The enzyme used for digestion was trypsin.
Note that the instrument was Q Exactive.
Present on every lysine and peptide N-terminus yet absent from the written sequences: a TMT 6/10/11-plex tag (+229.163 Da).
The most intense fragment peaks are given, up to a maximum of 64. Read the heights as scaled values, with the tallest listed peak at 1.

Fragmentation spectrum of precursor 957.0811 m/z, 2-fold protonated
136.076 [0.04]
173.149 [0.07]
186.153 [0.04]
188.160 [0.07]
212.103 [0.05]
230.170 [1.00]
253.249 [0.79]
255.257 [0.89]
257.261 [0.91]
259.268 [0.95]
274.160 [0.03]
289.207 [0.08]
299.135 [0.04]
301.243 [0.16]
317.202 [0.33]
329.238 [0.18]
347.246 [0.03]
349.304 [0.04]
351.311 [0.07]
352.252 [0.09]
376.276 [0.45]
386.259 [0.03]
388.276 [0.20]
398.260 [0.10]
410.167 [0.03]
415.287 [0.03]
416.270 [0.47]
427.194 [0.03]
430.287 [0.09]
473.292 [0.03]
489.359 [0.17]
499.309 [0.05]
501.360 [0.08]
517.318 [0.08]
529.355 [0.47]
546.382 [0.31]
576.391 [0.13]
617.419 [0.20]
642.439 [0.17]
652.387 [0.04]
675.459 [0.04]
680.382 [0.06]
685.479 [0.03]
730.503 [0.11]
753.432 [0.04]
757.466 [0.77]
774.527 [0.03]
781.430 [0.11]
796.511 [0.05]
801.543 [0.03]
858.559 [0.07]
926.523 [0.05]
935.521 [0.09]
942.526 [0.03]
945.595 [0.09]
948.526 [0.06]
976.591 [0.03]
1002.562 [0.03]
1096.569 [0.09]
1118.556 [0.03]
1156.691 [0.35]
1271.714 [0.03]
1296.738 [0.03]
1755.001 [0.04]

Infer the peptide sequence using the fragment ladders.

In neutral form, the 2+ precursor at m/z 957.0811 has a mass of 1912.148 Da.

y series from the C-terminal end, starting value H2O + H+ (19.018):
y1 376.276: +357.258 = K(+229.16)
y2 489.359: +113.083 = L/I
y3 546.382: +57.023 = G
y4 617.419: +71.037 = A
y5 730.503: +113.084 = L/I
y6 801.543: +71.040 = A
y7 858.559: +57.016 = G
y8 945.595: +87.036 = S
y10 1156.691: +211.096 = tentatively N + P, order unknown
y11 1271.714: +115.023 = D
Interval from the last y ion to the full peptide (MH+): 641.44 = a gap (residues unknown)

b series | from N-terminus | start H+ (1.007):
b1 317.202: +316.195 = S with the terminal +229.16
b2 416.270: +99.068 = V
b3 529.355: +113.085 = L/I
b4 642.439: +113.084 = L/I
b5 757.466: +115.027 = D
b? 1296.738: +539.272 = a gap (residues unknown)

Combined: SVLLD[gap 211.096]SGALAGLK. These steps give only the mass of each gap. I and L are not distinguished.

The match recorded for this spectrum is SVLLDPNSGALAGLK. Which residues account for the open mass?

PN weighs 211.096, for the gap of 211.096.
Peptide mass: 1912.140 Da (calculated).

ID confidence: high
Fragment assignments: 376.276 = y1 | 489.359 = y2 | 546.382 = y3 | 617.419 = y4 | 730.503 = y5 | 801.543 = y6 | 858.559 = y7 | 945.595 = y8 | 1156.691 = y10 | 1271.714 = y11 | 317.202 = b1 | 416.270 = b2 | 529.355 = b3 | 642.439 = b4 | 757.466 = b5 | 1296.738 = b11 | 398.260 = b2-H2O | 289.207 = a1 | 388.276 = a2 | 501.360 = a3 | 212.103 = internal PN | 299.135 = internal PNS | 427.194 = internal PNSGA | 230.170 = intact tag